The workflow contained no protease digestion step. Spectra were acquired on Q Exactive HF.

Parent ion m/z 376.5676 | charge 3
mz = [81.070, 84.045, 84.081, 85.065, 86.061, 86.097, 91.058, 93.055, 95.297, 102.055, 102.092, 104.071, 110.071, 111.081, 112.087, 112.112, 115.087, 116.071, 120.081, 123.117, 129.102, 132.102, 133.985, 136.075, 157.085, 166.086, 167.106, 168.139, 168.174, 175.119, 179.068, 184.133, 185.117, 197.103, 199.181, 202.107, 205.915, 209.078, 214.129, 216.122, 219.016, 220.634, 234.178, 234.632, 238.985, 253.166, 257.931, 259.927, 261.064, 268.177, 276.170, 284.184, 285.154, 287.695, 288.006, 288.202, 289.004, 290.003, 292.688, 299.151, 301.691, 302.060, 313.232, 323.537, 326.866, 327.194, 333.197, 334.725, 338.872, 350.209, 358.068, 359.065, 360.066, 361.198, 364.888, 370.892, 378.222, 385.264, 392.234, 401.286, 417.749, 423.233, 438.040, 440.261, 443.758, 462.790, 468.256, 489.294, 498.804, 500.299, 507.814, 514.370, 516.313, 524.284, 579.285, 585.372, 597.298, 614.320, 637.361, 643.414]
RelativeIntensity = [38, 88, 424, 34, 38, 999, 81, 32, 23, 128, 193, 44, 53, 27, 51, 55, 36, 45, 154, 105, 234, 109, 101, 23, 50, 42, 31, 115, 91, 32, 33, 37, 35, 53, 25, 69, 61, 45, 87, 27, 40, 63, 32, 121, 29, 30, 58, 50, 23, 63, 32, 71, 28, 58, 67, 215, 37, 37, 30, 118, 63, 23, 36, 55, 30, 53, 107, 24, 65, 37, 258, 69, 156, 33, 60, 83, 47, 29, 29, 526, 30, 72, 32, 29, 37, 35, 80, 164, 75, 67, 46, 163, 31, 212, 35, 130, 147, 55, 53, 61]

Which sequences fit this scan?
{"KRAEEILRL": "99%"}

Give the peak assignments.
84.045,imm E-H2O
84.081,imm K-NH3
86.097,imm L/I
102.055,imm E
112.087,imm R-NH3
132.102,y1
234.632,b4-NH3^2
268.177,b2-NH3
288.202,y2
299.151,b5-NH3^2
370.892,precursor-NH3^3
401.286,y3
468.256,b4-NH3
498.804,b8^2
500.299,y8^2
514.370,y4
597.298,b5-NH3
614.320,b5
643.414,y5

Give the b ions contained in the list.
b5 and b8.

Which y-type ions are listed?
y1, y2, y3, y4, y5 and y8.

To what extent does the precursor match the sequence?
Theoretical m/z = 376.5680, thus error = -1.1 ppm.